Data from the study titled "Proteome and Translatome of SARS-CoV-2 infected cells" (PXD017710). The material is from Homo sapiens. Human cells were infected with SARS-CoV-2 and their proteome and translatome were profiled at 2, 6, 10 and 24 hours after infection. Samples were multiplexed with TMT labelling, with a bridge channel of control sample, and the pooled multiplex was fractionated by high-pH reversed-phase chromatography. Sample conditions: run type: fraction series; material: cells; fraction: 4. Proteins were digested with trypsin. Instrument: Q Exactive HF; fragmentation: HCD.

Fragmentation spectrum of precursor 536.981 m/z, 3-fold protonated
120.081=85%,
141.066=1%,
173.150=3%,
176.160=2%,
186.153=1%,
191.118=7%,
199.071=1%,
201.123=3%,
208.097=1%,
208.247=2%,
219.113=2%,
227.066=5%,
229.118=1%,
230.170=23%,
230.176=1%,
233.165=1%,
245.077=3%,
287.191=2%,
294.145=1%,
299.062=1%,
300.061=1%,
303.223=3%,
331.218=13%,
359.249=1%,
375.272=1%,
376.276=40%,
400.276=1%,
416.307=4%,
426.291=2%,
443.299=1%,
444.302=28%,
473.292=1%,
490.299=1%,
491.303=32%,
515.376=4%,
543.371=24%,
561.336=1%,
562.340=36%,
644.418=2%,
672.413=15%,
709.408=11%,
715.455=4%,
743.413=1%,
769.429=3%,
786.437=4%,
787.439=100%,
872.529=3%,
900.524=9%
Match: [TMT6plex]-TLVEDLFADK[TMT6plex] (confident, 99%)
Mods: a TMT 6/10/11-plex tag on the N-terminus and a TMT 6/10/11-plex tag on K10
Matched intensity: 93%
Backbone bonds with an ion: 9 of 9
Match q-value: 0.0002
Protein match: U5 small nuclear ribonucleoprotein 200 kDa helicase (SNRNP200, O75643)
Residues: 795-804
Species: Homo sapiens
Observed mass: 1607.921 Da
Assignments: 120.081 imm(F), 191.118 FA-CO internal, 201.123 VE-CO internal, 219.113 FA internal, 227.066 ED-H2O internal, 229.118 VE internal, 230.170 whole tag, 245.077 ED internal, 303.223 a1, 331.218 b1, 359.249 y1-NH3, 376.276 y1, 416.307 a2, 426.291 b2-H2O, 444.302 b2, 473.292 y2-H2O, 491.303 y2, 515.376 a3, 543.371 b3, 562.340 y3, 644.418 a4, 672.413 b4, 709.408 y4, 769.429 b5-H2O, 787.439 b5, 872.529 a6, 900.524 b6